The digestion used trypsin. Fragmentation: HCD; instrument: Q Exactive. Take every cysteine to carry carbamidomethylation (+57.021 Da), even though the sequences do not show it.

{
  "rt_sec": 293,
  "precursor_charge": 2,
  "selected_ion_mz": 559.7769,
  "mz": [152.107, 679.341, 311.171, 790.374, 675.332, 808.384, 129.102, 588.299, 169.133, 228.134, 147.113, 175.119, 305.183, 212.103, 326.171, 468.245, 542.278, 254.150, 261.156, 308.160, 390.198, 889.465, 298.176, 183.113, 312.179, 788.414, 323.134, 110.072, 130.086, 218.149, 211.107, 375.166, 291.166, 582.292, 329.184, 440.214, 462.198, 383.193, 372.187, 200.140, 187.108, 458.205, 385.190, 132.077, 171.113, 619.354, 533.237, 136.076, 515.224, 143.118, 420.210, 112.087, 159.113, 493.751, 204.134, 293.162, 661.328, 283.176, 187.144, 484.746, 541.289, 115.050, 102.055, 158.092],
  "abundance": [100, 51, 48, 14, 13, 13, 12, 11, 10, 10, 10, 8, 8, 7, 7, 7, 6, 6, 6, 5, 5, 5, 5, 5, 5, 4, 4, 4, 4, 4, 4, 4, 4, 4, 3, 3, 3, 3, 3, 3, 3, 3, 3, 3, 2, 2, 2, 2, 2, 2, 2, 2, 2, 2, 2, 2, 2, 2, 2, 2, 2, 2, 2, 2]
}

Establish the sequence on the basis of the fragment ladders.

The precursor sits at m/z 559.7769 with charge 2+, so the neutral mass is 1117.539 Da.

y ladder as read from the C-terminus, with water plus a proton (19.018) as the base:
y1 147.113: +128.095 = K
y2 218.149: +71.036 = A
y3 305.183: +87.034 = S
y4 468.245: +163.062 = Y
y5 582.292: +114.047 = N
y6 679.341: +97.049 = P
y7 808.384: +129.043 = E
From the last y ion up to MH+: 310.16 = unidentified residues

The b ions, taken from the N-terminus, build up from a proton (1.007):
b? 115.050: +114.043 = a gap consistent with N, or G + G
b? 311.171: +196.121 = a gap consistent with P + V
b? 440.214: +129.043 = E

What the steps support is [gap 114.043][gap 196.121]EPNYSAK; they leave the rest open.

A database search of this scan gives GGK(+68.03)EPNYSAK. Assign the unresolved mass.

- GG: calculated 114.043, observed 114.043
- K(+68.03): calculated 196.121, observed 196.121
Calculated mass 1117.540 Da; observed 1117.539 Da.

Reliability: high
Interpreted peaks: y1 (147.113), y2 (218.149), y3 (305.183), y4 (468.245), y5 (582.292), y6 (679.341), y7 (808.384), b2 (115.050), b3 (311.171), b4 (440.214), y1-H2O (129.102), y1-NH3 (130.086), y2-H2O (200.140), y6-H2O (661.328), y7-H2O (790.374), y8-H2O 2+ (493.751), b3-H2O (293.162), a3 (283.176), internal-PNY (375.166), internal-GK(+68.03)E (383.193), internal-PNYS (462.198), internal-PNYSA (533.237), imm. E (102.055), imm. Y (136.076)
Looks chimeric with: LNTLSPAEGSK/2 at m/z 558.80, with b2 (228.134), y3 (291.166), b3 (329.184), y4 (420.210), y6 (588.299), y7 (675.332), y8 (788.414), y9 (889.465)